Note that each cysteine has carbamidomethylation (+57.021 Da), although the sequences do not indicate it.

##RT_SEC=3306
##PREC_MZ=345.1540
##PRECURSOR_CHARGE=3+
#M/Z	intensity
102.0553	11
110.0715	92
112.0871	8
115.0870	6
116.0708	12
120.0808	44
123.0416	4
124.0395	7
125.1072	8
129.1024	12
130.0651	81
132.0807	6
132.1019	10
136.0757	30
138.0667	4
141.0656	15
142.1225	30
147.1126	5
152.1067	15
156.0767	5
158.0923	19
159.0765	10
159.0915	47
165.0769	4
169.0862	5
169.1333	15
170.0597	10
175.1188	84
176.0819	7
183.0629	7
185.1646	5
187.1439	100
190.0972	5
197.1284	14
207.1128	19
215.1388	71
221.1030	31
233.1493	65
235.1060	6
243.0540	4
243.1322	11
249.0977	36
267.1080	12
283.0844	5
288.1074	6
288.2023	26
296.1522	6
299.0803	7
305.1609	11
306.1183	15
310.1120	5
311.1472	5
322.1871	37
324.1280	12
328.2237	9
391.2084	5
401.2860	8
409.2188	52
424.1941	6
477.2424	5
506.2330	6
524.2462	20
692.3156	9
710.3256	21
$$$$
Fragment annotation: 175.1188 = y1 +R; 322.1871 = y2 +F; 409.2188 = y3 +S; 524.2462 = y4 +D; 710.3256 = y5 +W; 424.1941 = y6++ +H; 324.1280 = b3 +GEH; 158.0923 = y1-NH3; 305.1609 = y2-NH3; 391.2084 = y3-H2O; 506.2330 = y4-H2O; 692.3156 = y5-H2O; 306.1183 = b3-H2O; 159.0765 = a2; 102.0553 = E immonium; 110.0715 = H immonium; 112.0871 = R-NH3 immonium; 120.0808 = F immonium; 159.0915 = W immonium
Best hit: GEHWDSFR (almost certain)
Mods: none | Molecular formula: C46H60N14O14 | Calculated monoisotopic mass: 1032.4413 Da | Precursor error: -1.1 ppm | Cleavages seen: 6 of 7 | Protein: Gamma-glutamyl peptidase 1 (GGP1, Q9M0A7) | Organism: Arabidopsis thaliana | Order taken from the database: G1-E2

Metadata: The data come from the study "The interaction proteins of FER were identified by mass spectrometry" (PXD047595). The sample analysed here came from Arabidopsis thaliana. Conditions of this sample: genotype: FER-GFP transgenic; treatment: FER-GFP pull-down. Digest: trypsin. Tandem mass spectra were obtained on Q Exactive Plus by means of HCD fragmentation.